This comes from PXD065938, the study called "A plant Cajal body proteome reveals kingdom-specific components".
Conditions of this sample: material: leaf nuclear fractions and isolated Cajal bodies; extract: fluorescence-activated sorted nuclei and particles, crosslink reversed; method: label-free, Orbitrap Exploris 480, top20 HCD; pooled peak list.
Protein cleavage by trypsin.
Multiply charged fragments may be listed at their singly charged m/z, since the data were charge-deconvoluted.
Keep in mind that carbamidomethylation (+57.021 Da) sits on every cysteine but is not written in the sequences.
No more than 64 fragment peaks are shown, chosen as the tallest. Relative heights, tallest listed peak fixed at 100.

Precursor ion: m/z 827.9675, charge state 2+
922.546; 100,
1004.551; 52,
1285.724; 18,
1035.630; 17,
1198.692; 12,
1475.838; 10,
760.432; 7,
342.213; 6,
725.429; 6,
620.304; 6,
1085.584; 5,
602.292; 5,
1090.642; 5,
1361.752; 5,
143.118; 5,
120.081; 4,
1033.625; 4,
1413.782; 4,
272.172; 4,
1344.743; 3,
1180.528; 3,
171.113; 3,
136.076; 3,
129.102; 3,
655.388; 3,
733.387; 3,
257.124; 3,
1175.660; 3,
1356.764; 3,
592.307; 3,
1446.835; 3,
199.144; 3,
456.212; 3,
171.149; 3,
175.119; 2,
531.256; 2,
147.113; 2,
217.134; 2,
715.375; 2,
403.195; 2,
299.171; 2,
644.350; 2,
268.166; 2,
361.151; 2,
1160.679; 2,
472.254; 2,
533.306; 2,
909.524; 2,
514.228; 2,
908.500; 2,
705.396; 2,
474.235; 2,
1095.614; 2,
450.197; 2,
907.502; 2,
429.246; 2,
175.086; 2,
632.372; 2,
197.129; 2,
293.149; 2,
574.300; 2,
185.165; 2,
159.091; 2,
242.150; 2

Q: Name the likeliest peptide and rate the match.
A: GIAGASYIPAVQAALPR, 99%

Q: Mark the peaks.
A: 175.119 y1 +R, 272.172 y2 +P, 655.388 y6, 922.546 y9 +PAV, 1035.630 y10 +I, 1198.692 y11 +Y, 1285.724 y12 +S, 1356.764 y13 +A, 1413.782 y14 +G, 171.113 b2 +GI, 242.150 b3 +A, 299.171 b4 +G, 620.304 b7 +ASY, 733.387 b8 +I, 602.292 b7-18, 715.375 b8-18, 143.118 a2, 592.307 a7, 705.396 a8, 268.166 int. PAV, 136.076 Y immonium

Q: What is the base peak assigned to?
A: m/z 922.546 is labelled y9, which refers to the last 9 residues (PAVQAALPR), charge 1+.